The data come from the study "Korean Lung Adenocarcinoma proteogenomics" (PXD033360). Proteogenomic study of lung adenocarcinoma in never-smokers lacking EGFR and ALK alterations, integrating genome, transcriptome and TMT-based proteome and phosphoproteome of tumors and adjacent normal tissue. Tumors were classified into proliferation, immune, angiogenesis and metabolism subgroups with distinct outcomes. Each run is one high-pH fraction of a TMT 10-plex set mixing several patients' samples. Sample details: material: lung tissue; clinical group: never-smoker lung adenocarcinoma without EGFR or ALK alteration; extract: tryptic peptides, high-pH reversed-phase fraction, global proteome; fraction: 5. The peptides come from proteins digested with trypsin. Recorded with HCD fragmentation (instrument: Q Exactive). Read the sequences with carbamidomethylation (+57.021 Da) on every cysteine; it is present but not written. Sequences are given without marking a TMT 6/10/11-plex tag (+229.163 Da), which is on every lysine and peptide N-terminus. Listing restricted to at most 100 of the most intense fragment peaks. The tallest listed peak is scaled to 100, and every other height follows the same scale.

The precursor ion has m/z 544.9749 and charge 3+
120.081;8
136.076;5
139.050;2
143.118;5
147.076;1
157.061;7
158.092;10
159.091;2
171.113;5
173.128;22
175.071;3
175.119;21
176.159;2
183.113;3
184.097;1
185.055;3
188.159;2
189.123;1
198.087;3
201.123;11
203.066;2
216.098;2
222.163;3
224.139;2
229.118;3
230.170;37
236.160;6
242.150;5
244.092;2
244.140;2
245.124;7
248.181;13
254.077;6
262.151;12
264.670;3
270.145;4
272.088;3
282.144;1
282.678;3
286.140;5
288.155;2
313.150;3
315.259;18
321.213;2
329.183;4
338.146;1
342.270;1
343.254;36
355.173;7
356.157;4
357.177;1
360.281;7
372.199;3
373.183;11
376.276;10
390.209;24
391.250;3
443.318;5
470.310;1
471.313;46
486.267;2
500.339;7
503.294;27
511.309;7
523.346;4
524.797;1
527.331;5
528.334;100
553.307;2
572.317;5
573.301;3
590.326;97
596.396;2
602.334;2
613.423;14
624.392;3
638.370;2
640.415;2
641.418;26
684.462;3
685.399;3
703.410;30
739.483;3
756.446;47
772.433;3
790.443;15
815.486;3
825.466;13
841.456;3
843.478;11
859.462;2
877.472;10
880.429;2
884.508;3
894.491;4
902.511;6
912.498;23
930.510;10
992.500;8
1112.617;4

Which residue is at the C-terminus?
Arginine [R].

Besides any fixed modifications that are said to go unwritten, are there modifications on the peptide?
No, nothing to report.

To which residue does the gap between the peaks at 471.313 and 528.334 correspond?
gap=57.021; residue=glycine (G); residue mass=57.021

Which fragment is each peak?
y1 = 175.119 | y2 = 262.151 | y3 = 390.209 | y4 = 503.294 | y5 = 590.326 | y6 = 703.410 | y7 = 790.443 | y8 = 877.472 | y9 = 992.500 | b1 = 343.254 | b2 = 471.313 | b3 = 528.334 | b4 = 641.418 | b5 = 756.446 | b6 = 843.478 | b7 = 930.510 | y1-17 = 158.092 | y2-18 = 244.140 | y2-17 = 245.124 | y3-18 = 372.199 | y3-17 = 373.183 | y4-17 = 486.267 | y5-18 = 572.317 | y5-17 = 573.301 | y6-18 = 685.399 | y7-18 = 772.433 | y8-18 = 859.462 | b3-17 = 511.309 | b4-17 = 624.392 | b6-18 = 825.466 | b7-18 = 912.498 | b9-18 = 1112.617 | a1 = 315.259 | a2 = 443.318 | a3 = 500.339 | a4 = 613.423 | a6 = 815.486 | a7 = 902.511 | int(GL-28) = 143.118 | int(SS-28) = 147.076 | int(SS-18) = 157.061 | int(GL) = 171.113 | int(SL-28) = 173.128 | int(SS) = 175.071 | int(SL-18) = 183.113 | int(DS-18) = 185.055 | int(QS-18) = 198.087 | int(SL) = 201.123 | int(DS) = 203.066 | int(QS) = 216.098 | int(LD) = 229.118 | int(LQ) = 242.150 | int(SSL-18) = 270.145 | int(GLD) = 286.140 | int(SSL) = 288.155 | int(SLQ) = 329.183 | intact tag = 230.170

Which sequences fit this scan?
IQGLDSSLSLQSR
Probability correct: 99%

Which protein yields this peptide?
Intermembrane lipid transfer protein VPS13C (VPS13C, Q709C8), residues 1109 to 1121.

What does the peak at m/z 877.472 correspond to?
The peak at m/z 877.472 belongs to y8, i.e. the last 8 residues (SSLSLQSR), charge 1+.